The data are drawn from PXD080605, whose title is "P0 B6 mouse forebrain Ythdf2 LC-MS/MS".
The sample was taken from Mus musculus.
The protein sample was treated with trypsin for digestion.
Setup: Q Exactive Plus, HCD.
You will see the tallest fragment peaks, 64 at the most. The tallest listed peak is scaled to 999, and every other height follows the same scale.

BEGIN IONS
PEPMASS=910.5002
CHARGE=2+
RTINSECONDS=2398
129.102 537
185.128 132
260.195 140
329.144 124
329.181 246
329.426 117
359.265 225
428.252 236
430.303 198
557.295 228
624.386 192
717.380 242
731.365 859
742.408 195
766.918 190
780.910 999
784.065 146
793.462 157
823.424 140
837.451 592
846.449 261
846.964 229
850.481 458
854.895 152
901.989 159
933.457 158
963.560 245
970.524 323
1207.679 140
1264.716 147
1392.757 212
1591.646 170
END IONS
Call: KAEVEGKDLPEH[Carbamidomethyl]AVLK 70% / something unlisted 30%
Peaks accounted for: y1-H2O = 129.10, y2 = 260.20, b3 = 329.18, y3 = 359.27, b4 = 428.25, y4 = 430.30, b5 = 557.30, y5 = 624.39, b13++ = 731.37, b7 = 742.41, b14++ = 780.91, b15++ = 837.45, y15++ = 846.45, y7 = 850.48, prec-NH3++ = 901.99, y8 = 963.56, b9 = 970.52, y12 = 1392.76